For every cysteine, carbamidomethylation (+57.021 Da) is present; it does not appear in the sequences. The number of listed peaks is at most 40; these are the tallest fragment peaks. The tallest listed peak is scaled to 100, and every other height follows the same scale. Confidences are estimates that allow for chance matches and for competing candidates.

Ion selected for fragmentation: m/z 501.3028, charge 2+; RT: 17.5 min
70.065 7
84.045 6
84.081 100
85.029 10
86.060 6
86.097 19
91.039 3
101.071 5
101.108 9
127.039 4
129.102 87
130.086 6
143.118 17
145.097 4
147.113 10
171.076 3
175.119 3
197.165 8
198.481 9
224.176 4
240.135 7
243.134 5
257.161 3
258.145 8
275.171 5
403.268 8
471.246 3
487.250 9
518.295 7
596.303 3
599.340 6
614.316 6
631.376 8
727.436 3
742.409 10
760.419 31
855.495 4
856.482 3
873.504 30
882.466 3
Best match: KLELDKQK
Assignment confidence: firm, 99%
Calculated monoisotopic mass: 1000.5917 Da
Precursor mass error: -0.6 ppm
Intensity explained: 78%
From protein: LTD domain-containing protein (A0A5K4FFR4)
Order not shown by the fragments: none
Identified fragments: imm. E-H2O 84.045 | imm. K-NH3 84.081 | imm. L/I 86.097 | imm. Q 101.071 | a1 101.108 | y1-H2O 129.102 | y1-NH3 130.086 | y1 147.113 | b2-H2O 224.176 | y2-H2O 257.161 | y2-NH3 258.145 | y2 275.171 | y3 403.268 | int LELD 471.246 | y4 518.295 | b5 599.340 | y5 631.376 | b6 727.436 | y6-H2O 742.409 | y6 760.419 | b7 855.495 | y7-NH3 856.482 | y7 873.504

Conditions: Material from Schistosoma mansoni was analysed. Sample details: material: esophageal fragment; time: adult, 45 days after mouse infection. Protein cleavage by trypsin.